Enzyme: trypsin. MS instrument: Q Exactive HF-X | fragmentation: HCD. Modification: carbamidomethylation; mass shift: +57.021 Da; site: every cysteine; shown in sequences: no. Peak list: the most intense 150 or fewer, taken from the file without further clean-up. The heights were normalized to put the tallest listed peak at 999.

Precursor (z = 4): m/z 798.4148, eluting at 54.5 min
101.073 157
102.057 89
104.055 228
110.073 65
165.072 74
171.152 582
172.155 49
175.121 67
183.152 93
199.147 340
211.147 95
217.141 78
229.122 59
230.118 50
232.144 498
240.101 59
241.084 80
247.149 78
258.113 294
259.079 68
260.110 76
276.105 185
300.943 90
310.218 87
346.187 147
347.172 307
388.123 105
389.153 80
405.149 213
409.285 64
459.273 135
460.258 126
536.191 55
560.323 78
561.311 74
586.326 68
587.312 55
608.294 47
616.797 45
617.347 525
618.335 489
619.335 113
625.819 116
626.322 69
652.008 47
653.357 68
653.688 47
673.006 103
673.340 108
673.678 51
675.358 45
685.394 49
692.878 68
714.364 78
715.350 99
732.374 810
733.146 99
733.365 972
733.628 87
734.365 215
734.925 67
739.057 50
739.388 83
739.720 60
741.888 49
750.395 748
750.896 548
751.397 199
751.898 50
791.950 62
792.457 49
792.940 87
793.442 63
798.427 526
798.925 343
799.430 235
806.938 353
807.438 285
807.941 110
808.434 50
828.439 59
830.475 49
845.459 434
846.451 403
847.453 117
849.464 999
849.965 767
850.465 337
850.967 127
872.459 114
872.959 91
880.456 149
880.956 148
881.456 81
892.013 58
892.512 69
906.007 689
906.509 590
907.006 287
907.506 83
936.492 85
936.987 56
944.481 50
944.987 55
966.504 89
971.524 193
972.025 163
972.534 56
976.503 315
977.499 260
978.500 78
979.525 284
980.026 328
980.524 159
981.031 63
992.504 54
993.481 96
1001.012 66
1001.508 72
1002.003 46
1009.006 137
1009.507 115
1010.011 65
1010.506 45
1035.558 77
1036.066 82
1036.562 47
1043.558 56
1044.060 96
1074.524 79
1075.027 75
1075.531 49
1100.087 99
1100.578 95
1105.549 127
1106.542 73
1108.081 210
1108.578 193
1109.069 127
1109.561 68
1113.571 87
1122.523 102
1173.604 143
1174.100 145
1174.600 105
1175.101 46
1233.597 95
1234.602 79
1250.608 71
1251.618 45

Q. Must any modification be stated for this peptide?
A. Yes, as follows: oxidation on M17.

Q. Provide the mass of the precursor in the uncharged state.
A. It comes to 3189.630 Da, via (m/z − 1.00728) × 4.

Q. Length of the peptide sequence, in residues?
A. 28 amino acid residues.

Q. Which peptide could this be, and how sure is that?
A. VVPIVHNRPIEDVNDIM(+15.99)QEMIDGTINGR
Chance of being right: 99%

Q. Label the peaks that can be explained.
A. 849.464 (b15++) | 732.374 (y7) | 849.965 (b15++ iso1) | 906.007 (b16++) | 906.509 (b16++ iso1) | 171.152 (a2) | 617.347 (y6) | 232.144 (y2) | 845.459 (y8) | 199.147 (b2) | 850.465 (b15++ iso2) | 980.026 (b17++ iso1) | 976.503 (y9) | 258.113 (int(QE)) | 907.006 (b16++ iso2) | 979.525 (b17++) | 977.499 (y9 iso1) | 104.055 (M immonium) | 405.149 (int(M(+15.99)QE)) | 1108.081 (b19++) | 1108.578 (b19++ iso1) | 276.105 (int(M(+15.99)Q)) | 980.524 (b17++ iso2) | 101.073 (Q immonium) | 346.187 (y3) | 1174.100 (b20++ iso1) | 1173.604 (b20++) | 459.273 (y4) | 1105.549 (y10) | 850.967 (b15++ iso3) | 1174.600 (b20++ iso2) | 715.350 (y7-NH3) | 1044.060 (b18++ iso1) | 211.147 (int(PI)) | 1233.597 (y11) | 183.152 (int(PI-CO)) | 102.057 (E immonium) | 310.218 (int(VPI)) | 907.506 (b16++ iso3) | 739.388 (b19+++ iso1) | 389.153 (int(QEM)) | 1234.602 (y11 iso1) | 560.323 (y5) | 978.500 (y9 iso2) | 714.364 (y7-H2O) | 653.357 (b17+++) | 734.925 (b13++) | 175.121 (y1) | 110.073 (H immonium) | 409.285 (b4) | 981.031 (b17++ iso3) | 791.950 (b14++) | 739.720 (b19+++ iso2) | 240.101 (int(QE-H2O)) | 229.122 (int(DI)) | 828.439 (y8-NH3) | 1043.558 (b18++) | 536.191 (int(M(+15.99)QEM)) | 739.057 (b19+++) | 230.118 (int(QE-CO)) | 172.155 (a2 iso1) | 685.394 (b12++) | 792.457 (b14++ iso1) | 653.688 (b17+++ iso1) | 1175.101 (b20++ iso3)